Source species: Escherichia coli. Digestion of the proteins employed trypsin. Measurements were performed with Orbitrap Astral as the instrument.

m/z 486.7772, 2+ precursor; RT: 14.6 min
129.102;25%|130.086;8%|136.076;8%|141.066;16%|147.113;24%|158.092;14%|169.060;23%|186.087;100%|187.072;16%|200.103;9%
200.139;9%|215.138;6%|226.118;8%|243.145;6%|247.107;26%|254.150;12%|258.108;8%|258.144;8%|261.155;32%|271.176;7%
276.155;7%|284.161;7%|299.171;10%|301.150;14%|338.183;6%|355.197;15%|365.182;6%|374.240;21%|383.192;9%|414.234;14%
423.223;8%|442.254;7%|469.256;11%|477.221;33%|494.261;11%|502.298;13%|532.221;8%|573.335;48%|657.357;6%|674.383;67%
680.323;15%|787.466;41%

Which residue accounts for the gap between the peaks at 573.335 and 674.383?
Gap of 101.048 observed, consistent with residue mass 101.048 for threonine (T).

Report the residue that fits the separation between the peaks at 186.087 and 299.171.
Between the peaks lies a gap of 113.084, matching leucine or isoleucine (L/I), for which the residue mass is 113.084.

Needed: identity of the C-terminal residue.
K, that is, lysine.

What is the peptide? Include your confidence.
ANLTAQINK
Conf.: almost certain, 99%

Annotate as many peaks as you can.
129.102  y1-H2O
130.086  y1-NH3
147.113  y1
158.092  a2
169.060  b2-NH3
186.087  b2
200.103  int AQ
215.138  int LT
243.145  y2-H2O
261.155  y2
271.176  a3
299.171  b3
301.150  int TAQ
374.240  y3
383.192  b4-NH3
414.234  int LTAQ
442.254  y8-H2O++
502.298  y4
573.335  y5
657.357  y6-NH3
674.383  y6
787.466  y7